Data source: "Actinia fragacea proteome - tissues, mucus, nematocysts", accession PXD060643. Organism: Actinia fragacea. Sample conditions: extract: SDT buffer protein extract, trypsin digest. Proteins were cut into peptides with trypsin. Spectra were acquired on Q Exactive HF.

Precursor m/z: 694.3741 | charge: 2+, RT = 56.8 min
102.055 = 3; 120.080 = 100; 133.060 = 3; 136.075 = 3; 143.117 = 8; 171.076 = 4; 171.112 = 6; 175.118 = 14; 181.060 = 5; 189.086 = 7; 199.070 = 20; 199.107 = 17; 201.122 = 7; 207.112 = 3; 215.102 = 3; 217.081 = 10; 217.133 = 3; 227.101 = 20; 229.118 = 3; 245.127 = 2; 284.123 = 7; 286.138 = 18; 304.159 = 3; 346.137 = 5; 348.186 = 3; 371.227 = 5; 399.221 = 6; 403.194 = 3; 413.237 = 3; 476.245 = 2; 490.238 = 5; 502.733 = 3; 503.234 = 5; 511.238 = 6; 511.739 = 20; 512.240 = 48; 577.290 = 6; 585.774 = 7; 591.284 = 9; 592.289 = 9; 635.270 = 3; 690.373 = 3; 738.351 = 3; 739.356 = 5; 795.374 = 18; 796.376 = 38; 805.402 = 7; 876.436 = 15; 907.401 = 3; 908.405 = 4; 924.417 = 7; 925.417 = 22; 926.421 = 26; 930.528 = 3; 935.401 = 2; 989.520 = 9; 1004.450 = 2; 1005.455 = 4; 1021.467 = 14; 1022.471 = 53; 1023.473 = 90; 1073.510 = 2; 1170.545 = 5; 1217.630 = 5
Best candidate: AVDILADITQNSK
Probability: 0.90
Other candidates: none found
Formula: C59H102N16O22; Calculated monoisotopic mass: 1386.7355 Da; Error: -1.3 ppm; Matched intensity: 12%; Measured neutral mass: 1386.734 Da; Order not shown by the fragments: A1-V2, N11-K13
Assigned peaks: 143.117 is a2 | 171.112 is b2 | 286.138 is b3 | 348.186 is y3 | 371.227 is a4 | 399.221 is b4 | 476.245 is y4 | 577.290 is y5 | 690.373 is y6 | 805.402 is y7 | 876.436 is y8 | 989.520 is y9 | 1217.630 is y11
Looks chimeric with: ESFPEGFTWER, 2+, precursor 692.81. Ions: 175.118 is y1 | 217.081 is b2 | 304.159 is y2 | 490.238 is y3 | 591.284 is y4 | 738.351 is y5 | 795.374 is y6 | 924.417 is y7 | 1021.467 is y8